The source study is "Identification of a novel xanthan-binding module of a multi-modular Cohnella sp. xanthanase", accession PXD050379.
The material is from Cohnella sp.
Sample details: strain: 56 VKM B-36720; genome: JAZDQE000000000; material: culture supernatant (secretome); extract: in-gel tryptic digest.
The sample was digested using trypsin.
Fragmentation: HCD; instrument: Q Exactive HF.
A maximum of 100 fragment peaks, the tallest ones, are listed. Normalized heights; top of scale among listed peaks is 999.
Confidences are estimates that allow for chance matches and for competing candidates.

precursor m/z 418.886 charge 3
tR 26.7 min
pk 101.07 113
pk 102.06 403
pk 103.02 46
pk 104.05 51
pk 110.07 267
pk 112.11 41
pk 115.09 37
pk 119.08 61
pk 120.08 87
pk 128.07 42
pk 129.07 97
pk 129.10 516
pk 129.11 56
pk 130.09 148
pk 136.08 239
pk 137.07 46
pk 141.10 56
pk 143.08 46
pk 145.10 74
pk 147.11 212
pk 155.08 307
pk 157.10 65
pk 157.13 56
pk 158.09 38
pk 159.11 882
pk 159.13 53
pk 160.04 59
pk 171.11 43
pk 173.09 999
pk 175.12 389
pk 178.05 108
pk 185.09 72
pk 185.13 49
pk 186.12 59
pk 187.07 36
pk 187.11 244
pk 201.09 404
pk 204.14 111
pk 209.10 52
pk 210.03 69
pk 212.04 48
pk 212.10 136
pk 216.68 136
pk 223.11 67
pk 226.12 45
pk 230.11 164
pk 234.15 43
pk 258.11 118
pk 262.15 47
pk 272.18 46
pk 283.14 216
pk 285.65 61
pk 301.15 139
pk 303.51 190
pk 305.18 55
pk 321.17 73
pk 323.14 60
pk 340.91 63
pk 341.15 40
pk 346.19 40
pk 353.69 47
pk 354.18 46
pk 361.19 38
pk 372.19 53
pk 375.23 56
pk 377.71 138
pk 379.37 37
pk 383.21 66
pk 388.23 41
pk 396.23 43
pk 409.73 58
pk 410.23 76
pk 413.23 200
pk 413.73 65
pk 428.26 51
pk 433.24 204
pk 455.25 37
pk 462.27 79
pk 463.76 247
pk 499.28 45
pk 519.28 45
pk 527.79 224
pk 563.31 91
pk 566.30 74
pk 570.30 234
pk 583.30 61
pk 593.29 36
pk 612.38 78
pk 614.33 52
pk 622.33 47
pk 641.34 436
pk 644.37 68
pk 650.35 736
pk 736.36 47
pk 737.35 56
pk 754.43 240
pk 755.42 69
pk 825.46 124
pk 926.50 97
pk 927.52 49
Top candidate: AEGATAIAHGATGK (very strong)
Mods: none; Chemical formula: C52H87N17O19; Monoisotopic mass: 1253.6364 Da; Bonds covered: 11 of 13; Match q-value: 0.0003
Ion assignments: a2 173.09 | y1-18 129.10 | y7 641.34 | b2 201.09 | imm. E 102.06 | imm. H 110.07 | y10^2 463.76 | y2-17 187.11 | y8 754.43 | y6 570.30 | y12^2 527.79 | y1 147.11 | y5 433.24 | y9^2 413.23 | a3 230.11 | y1-17 130.09 | int(GATA) 301.15 | y8^2 377.71 | y9 825.46 | b3 258.11 | y2 204.14 | y10 926.50 | y7^2 321.17 | y6^2 285.65 | y13-18^2 583.30 | y2-18 186.12 | y3 305.18 | y11^2 499.28